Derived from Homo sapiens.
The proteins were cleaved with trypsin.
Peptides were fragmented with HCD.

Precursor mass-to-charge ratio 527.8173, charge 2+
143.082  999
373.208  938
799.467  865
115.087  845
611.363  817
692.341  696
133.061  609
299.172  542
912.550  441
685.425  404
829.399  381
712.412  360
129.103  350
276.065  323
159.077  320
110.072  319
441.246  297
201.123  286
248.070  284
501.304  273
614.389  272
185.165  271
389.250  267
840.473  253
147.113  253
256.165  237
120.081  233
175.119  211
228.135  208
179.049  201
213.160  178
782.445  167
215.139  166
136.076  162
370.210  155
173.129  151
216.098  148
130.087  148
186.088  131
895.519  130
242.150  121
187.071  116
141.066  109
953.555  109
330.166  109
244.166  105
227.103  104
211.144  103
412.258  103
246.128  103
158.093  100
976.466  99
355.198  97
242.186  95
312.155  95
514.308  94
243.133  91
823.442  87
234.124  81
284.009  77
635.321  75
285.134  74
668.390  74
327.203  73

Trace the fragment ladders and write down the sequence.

The precursor sits at m/z 527.8173 with charge 2+, so the neutral mass is 1053.620 Da.

y series read C-terminus first; origin at water plus a proton (19.018):
y1 147.113: +128.095 = K
y3 373.208: +226.095 = a gap, perhaps E + P
y4 501.304: +128.096 = K
y5 614.389: +113.085 = L/I
y6 685.425: +71.036 = A
y7 799.467: +114.042 = N
y8 912.550: +113.083 = L/I
Last y ion to whole peptide (MH+): 142.08 = maybe A + A

b ladder, read from the N-terminal end, beginning with a proton (1.007):
b(n) 143.082: +142.075 = maybe A + A
b(n) 256.165: +113.083 = L/I
b(n) 370.210: +114.045 = N
b(n) 441.246: +71.036 = A

That gives [gap 142.075]LNALK[gap 226.095]K; these steps do not settle the rest. Mass does not tell L from I, so L stands for either.

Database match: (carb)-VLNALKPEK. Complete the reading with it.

(carb)-V accounts for the 142.075 gap (calc. 142.074).
PE accounts for the 226.095 gap (calc. 226.095).
Peptide mass: 1053.618 Da (calculated).

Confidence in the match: 99%
Identified fragments: 115.087 a_1, 129.103 y_1-H2O, 130.087 y_1-NH3, 143.082 b_1, 147.113 y_1, 158.093 NA-CO internal, 186.088 NA internal, 227.103 PE internal, 228.135 LN internal, 242.150 y_4-H2O++, 242.186 LK internal, 256.165 b_2, 299.172 LNA internal, 355.198 y_3-H2O, 370.210 b_3, 373.208 y_3, 412.258 LNAL internal, 441.246 b_4, 501.304 y_4, 614.389 y_5, 685.425 y_6, 782.445 y_7-NH3, 799.467 y_7, 895.519 y_8-NH3, 912.550 y_8